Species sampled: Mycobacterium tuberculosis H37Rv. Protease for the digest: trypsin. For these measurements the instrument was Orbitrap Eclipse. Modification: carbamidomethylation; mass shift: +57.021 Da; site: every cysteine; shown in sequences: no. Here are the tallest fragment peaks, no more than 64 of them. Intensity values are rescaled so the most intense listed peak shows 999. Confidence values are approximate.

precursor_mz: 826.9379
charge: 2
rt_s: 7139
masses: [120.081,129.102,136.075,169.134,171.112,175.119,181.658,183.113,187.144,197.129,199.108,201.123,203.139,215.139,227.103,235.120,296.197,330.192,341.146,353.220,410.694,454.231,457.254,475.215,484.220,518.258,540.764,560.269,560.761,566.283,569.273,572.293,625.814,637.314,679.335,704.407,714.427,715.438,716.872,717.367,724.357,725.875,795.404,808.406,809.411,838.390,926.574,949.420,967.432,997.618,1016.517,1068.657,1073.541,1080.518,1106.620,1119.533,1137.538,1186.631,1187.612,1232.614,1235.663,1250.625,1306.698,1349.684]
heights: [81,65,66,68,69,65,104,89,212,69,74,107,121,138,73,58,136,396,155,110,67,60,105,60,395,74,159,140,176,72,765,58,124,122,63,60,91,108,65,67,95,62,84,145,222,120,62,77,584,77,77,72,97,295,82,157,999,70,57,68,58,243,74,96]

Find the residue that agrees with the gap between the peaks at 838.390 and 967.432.
The separation is 129.042, consistent with glutamate (E) at residue mass 129.043.

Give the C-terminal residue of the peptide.
A = alanine.

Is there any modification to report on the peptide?
Yes. Mods: oxidation on M3.

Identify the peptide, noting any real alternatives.
HPM[Oxidation]LAASNELGLVTLA (confidence 99%)

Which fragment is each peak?
171.112 is LG internal, 183.113 is VT-H2O internal, 187.144 is TL-CO internal, 197.129 is TL-H2O internal, 201.123 is VT internal, 203.139 is y2, 215.139 is TL internal, 235.120 is b2, 410.694 is b8-H2O++, 475.215 is b9-H2O++, 484.220 is b9++, 540.764 is b10++, 560.269 is b11-H2O++, 560.761 is b11-NH3++, 566.283 is b5, 569.273 is b11++, 625.814 is b12++, 637.314 is b6, 716.872 is b14-H2O++, 717.367 is b14-NH3++, 725.875 is b14++, 838.390 is b8, 949.420 is b9-H2O, 967.432 is b9, 1016.517 is b10-CH4SO, 1073.541 is b11-CH4SO, 1080.518 is b10, 1119.533 is b11-H2O, 1137.538 is b11, 1186.631 is b12-CH4SO, 1232.614 is b12-H2O, 1250.625 is b12, 1349.684 is b13

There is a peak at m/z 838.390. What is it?
The peak at m/z 838.390 belongs to b8, i.e. the first 8 residues (HPMLAASN), charge 1+.